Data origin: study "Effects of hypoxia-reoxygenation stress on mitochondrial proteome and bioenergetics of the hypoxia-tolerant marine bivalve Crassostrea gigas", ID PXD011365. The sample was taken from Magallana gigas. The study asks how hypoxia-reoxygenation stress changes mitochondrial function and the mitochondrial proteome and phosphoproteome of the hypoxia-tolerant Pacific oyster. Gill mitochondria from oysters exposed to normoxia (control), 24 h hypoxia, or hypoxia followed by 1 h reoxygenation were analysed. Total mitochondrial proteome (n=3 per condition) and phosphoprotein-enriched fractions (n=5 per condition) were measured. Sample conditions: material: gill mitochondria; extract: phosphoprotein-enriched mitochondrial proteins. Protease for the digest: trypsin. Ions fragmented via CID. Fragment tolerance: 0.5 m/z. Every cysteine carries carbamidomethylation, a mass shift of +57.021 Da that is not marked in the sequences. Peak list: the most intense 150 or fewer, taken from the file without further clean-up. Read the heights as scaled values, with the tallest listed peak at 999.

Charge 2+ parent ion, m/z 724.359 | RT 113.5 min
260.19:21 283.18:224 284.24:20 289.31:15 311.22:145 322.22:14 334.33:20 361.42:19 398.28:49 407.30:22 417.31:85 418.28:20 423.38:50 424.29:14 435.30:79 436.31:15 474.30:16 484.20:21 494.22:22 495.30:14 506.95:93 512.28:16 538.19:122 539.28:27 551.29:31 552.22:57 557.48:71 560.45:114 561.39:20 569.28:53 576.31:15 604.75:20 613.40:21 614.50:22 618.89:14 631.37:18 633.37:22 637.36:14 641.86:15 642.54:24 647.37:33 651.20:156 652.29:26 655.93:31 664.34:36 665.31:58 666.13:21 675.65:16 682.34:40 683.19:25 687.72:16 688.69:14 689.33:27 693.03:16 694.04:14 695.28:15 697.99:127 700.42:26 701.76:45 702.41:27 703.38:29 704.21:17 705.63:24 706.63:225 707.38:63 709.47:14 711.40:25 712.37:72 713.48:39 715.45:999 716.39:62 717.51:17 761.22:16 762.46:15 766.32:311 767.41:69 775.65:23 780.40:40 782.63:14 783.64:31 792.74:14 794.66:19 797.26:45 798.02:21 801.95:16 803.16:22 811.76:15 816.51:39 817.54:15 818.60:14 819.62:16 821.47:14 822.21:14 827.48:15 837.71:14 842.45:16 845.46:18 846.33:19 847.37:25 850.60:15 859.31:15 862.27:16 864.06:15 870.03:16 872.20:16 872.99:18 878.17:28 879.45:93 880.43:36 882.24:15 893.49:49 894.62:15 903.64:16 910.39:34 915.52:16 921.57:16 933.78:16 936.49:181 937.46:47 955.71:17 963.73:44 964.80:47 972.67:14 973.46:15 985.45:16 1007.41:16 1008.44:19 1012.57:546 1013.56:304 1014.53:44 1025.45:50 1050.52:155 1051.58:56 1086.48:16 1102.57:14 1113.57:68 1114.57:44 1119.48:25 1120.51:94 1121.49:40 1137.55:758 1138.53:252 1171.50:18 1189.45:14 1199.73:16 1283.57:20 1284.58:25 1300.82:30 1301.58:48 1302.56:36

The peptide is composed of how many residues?
The peptide has 12 residues.

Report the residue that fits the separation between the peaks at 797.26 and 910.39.
The separation is 113.13, consistent with leucine or isoleucine (L/I) at residue mass 113.08.

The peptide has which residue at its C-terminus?
It is lysine (K).

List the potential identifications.
FYSNGIDLDYLK [99%]

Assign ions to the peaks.
260.19: y2 | 283.18: a2 | 311.22: b2 | 398.28: b3 | 423.38: y3 | 424.29: y3 13C | 484.20: a4 | 494.22: b4-H2O | 538.19: y4 | 539.28: y4 13C | 551.29: b5-H2O | 552.22: b5-NH3 | 560.45: y10-H2O^2+ | 633.37: y5-H2O | 651.20: y5 or y11^2+ | 664.34: b6-H2O | 665.31: b6-NH3 | 666.13: b6-NH3 13C | 682.34: b6 | 715.45: parent-H2O^2+ | 766.32: y6 | 767.41: y6 13C | 797.26: b7 | 879.45: y7 | 880.43: y7 13C | 910.39: b8 | 936.49: y8 | 937.46: y8 13C | 1025.45: b9 | 1050.52: y9 | 1051.58: y9 13C | 1119.48: y10-H2O | 1120.51: y10-NH3 | 1121.49: y10-NH3 13C | 1137.55: y10 | 1138.53: y10 13C | 1284.58: b11-NH3 | 1301.58: b11 | 1302.56: b11 13C

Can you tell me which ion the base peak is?
The peak at m/z 715.45 is the ion parent-H2O^2+, which here means the whole peptide after loss of water.

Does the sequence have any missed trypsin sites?
Zero missed sites.

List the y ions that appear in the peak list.
y2, y3, y4, y6, y7, y8, y9 and y10.

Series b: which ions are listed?
b2, b3, b6, b7, b8, b9 and b11.